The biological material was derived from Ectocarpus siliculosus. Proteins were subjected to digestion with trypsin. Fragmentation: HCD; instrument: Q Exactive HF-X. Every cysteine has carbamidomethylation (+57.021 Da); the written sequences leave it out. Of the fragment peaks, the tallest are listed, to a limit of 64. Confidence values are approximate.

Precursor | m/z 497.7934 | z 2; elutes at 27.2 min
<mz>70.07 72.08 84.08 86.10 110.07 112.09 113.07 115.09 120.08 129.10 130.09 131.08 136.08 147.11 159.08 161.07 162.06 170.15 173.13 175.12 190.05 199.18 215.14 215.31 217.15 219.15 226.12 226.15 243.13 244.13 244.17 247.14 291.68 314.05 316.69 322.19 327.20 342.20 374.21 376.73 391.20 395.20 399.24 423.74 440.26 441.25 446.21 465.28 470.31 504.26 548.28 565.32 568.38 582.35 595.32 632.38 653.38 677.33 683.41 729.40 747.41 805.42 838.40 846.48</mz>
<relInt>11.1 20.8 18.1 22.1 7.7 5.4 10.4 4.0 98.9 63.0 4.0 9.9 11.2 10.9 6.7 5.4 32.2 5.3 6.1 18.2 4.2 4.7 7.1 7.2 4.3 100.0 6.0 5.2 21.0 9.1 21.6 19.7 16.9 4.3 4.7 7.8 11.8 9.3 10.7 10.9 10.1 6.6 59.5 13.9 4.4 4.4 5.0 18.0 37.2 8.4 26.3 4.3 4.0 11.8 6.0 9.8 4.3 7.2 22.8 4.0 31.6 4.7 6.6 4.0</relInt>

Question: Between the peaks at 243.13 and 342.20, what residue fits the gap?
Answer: With a residue mass of 99.07, valine (V) matches the gap of 99.07.

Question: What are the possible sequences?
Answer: LEVAPPGRR
Confidence: confident, 98%

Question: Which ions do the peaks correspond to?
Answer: 70.07 is immonium P, 72.08 is immonium V, 86.10 is immonium L/I, 112.09 is immonium R-17, 175.12 is y1, 215.14 is a2, 243.13 is b2, 291.68 is y5(2+), 327.20 is y6(2+), 342.20 is b3, 376.73 is y7(2+), 441.25 is y8(2+), 565.32 is y5-17, 582.35 is y5, 653.38 is y6
Likely co-fragmented peptide: FVDKIM[+15.9949]PK (2+), giving 147.11 is y1, 244.17 is y2, 247.14 is b2, 391.20 is y3, 632.38 is y5, 747.41 is y6, 846.48 is y7